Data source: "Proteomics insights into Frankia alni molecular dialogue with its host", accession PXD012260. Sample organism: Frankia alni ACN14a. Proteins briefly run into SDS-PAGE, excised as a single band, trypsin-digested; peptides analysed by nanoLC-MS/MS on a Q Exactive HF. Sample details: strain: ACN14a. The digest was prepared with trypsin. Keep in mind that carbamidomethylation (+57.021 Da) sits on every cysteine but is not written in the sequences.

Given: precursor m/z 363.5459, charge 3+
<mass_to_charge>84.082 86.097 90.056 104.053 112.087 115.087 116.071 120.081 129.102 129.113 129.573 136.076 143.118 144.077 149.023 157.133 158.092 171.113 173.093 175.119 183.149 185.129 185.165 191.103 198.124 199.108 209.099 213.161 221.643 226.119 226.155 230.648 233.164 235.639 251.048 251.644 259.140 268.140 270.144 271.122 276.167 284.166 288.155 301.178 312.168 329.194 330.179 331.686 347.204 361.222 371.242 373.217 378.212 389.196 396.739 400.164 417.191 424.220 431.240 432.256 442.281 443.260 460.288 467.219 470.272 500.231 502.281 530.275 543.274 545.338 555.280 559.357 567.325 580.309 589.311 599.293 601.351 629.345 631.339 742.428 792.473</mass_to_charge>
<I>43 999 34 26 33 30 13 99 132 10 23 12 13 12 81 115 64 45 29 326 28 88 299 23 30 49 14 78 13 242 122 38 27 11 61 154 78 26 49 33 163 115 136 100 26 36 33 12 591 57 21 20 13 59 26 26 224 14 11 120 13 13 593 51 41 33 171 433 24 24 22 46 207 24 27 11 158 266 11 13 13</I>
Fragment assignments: imm(L/I) at 86.097, imm(M) at 104.053, imm(R-NH3) at 112.087, imm(R) at 129.113, y1-NH3 at 158.092, int(AT) at 173.093, y1 at 175.119, int(LV-CO) at 185.165, b3++ at 209.099, int(LV) at 213.161, y4-H2O++ at 221.643, y4++ at 230.648, y2-NH3 at 259.140, b2-NH3 at 271.122, y2 at 276.167, y3-H2O at 329.194, y3-NH3 at 330.179, y3 at 347.204, a3 at 389.196, b3-NH3 at 400.164, b3 at 417.191, y4-H2O at 442.281, y4-NH3 at 443.260, y4 at 460.288, a4 at 502.281, b4 at 530.275, y5 at 559.357, a5 at 601.351, b5 at 629.345, b6 at 742.428
Plausible peptides:
1) MRELVLATR	high
Mods: none | Chemical formula: C46H85N15O13S | Precursor mass error: -1.2 ppm | Neutral mass: 1087.616 Da | Order not shown by the fragments: M1-E3
Probably co-isolated: IALPKPPPTR/3 at m/z 363.90, with b2 at 185.129, y3 at 373.217, y4 at 470.272, y5 at 567.325, y7 at 792.473